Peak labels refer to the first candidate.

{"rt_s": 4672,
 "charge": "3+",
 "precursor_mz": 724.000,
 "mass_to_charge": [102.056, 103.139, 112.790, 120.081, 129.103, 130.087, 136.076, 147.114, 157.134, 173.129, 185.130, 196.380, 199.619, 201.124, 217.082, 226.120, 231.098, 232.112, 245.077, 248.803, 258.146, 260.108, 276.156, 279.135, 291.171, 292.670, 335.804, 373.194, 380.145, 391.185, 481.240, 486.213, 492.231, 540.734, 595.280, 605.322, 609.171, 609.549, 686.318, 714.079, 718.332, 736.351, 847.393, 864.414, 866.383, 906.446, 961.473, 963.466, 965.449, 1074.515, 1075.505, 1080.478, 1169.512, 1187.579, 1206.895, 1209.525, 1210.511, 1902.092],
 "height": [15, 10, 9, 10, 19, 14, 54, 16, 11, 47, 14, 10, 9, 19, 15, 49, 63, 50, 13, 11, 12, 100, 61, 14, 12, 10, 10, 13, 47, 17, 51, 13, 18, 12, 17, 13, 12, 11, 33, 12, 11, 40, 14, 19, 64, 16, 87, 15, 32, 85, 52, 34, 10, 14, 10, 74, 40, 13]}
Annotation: 102.056 is Imm-E, 129.103 is y(1)-H2O, 130.087 is y(1)-NH3, 136.076 is Imm-Y, 147.114 is y(1), 217.082 is int TN(+0.98), 226.120 is int PQ, 232.112 is int QM-CO, 245.077 is int DE, 258.146 is y(2)-H2O, 260.108 is int QM, 276.156 is y(2), 373.194 is int QML, 391.185 is y(3), 481.240 is y(8)^2, 486.213 is b(4), 492.231 is y(4), 540.734 is b(10)^2, 595.280 is int PPDAVD, 605.322 is y(5), 686.318 is int PQMLTN(+0.98), 718.332 is prec-NH3^3, 736.351 is y(6), 847.393 is y(7)-NH3, 864.414 is y(7), 866.383 is b(8), 961.473 is y(8), 965.449 is b(9), 1080.478 is b(10), 1209.525 is b(11)
Peptide call: YGQHPPDAVDEPQMLTN(+0.98)EK
P(correct): 0.99
PTMs: deamidation on N17
Monoisotopic mass: 2168.9684 Da
Explained intensity: 62%
Protein: DNA (cytosine-5)-methyltransferase 1 (DNMT1, P26358)
Organism: Homo sapiens
Measured neutral mass: 2168.978 Da
Order not fixed by the main ion series: Y1-H4, P5-A8

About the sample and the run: Organism(s): Homo sapiens. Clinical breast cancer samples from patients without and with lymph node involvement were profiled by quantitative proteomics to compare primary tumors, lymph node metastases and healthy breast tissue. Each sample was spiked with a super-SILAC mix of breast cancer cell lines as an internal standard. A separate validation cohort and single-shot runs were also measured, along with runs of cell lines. Conditions of this sample: material: cell line. Protease for the digest: trypsin. Acquired with HCD fragmentation.